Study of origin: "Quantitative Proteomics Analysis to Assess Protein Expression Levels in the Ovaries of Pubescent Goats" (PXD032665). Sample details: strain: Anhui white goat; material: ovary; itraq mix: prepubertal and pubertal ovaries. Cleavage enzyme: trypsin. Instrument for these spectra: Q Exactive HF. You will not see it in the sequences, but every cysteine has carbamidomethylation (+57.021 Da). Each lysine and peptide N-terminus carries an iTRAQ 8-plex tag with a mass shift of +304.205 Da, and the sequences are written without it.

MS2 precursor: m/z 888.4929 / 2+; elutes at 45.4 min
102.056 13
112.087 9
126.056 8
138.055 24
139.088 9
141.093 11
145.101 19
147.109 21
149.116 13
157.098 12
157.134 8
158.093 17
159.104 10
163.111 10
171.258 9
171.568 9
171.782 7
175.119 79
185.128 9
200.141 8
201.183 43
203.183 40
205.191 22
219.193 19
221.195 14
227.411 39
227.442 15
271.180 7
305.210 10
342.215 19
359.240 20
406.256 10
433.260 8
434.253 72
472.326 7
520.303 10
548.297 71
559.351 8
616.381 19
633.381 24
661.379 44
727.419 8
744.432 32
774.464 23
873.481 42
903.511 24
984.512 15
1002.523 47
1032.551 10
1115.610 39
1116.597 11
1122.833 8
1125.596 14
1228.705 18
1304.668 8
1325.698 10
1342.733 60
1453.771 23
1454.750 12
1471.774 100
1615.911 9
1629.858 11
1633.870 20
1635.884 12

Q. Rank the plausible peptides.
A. ENLLEEQGSIALR
Estimated confidence: 0.99
Competing matches: none close

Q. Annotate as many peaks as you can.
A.
m/z 175.119: y1
m/z 359.240: y3
m/z 472.326: y4
m/z 559.351: y5
m/z 616.381: y6
m/z 744.432: y7
m/z 873.481: y8
m/z 1002.523: y9
m/z 1115.610: y10
m/z 1228.705: y11
m/z 1342.733: y12
m/z 434.253: b1
m/z 548.297: b2
m/z 661.379: b3
m/z 774.464: b4
m/z 903.511: b5
m/z 1032.551: b6
m/z 1304.668: b9
m/z 158.093: y1-NH3
m/z 271.180: y2-NH3
m/z 342.215: y3-NH3
m/z 727.419: y7-NH3
m/z 984.512: y9-H2O
m/z 1325.698: y12-NH3
m/z 1471.774: b11-NH3
m/z 406.256: a1
m/z 520.303: a2
m/z 633.381: a3
m/z 157.134: internal IA-CO
m/z 185.128: internal IA
m/z 102.056: imm(E)
m/z 112.087: imm(R-NH3)

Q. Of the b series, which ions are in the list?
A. b1, b2, b3, b4, b5, b6 and b9.

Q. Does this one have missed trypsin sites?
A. Count: 0.